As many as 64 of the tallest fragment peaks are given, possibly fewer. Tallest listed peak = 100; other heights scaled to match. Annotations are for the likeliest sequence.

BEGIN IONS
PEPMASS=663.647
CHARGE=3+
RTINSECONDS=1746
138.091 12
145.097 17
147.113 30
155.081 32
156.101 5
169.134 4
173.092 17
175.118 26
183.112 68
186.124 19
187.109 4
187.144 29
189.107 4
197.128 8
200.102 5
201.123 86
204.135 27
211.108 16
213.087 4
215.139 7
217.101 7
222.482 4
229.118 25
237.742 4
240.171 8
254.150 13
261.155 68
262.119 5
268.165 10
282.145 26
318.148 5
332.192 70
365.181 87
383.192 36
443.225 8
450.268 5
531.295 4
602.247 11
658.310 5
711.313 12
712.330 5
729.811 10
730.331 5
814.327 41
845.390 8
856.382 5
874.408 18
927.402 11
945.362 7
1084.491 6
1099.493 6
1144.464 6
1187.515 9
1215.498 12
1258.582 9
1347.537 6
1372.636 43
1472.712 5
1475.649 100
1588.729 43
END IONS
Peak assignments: y1 (147.113); y2 (204.135); y3 (261.155); y4 (332.192); y9 (874.408); y15^2 (658.310); y16 (1372.636); y17 (1475.649); y18 (1588.729); b2 (229.118); y2-18 (186.124); y2-17 (187.109); y5-17 (443.225); y17-17^2 (729.811); b2-18 (211.108); b3-18 (282.145); b4-18 (383.192); a2 (201.123); AT-28 internal (145.097); AT-18 internal (155.081); AT internal (173.092); TI-28 internal (187.144); IC-28 internal (189.107); TI-18 internal (197.128); AQ internal (200.102); PD internal (213.087); TI internal (215.139); IC internal (217.101); TIC internal (318.148)
Candidates:
1) EVATICGGGGGGRPDMAQAGGK, 99%
Calculated monoisotopic mass: 1987.9204 Da
Bond coverage: 10 of 21
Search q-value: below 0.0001
Protein's organism: Priestia megaterium

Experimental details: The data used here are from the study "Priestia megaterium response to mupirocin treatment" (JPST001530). Sample species: Priestia megaterium NBRC 15308 = ATCC 14581. The peptides result from digestion with trypsin. The spectra were recorded on Q Exactive.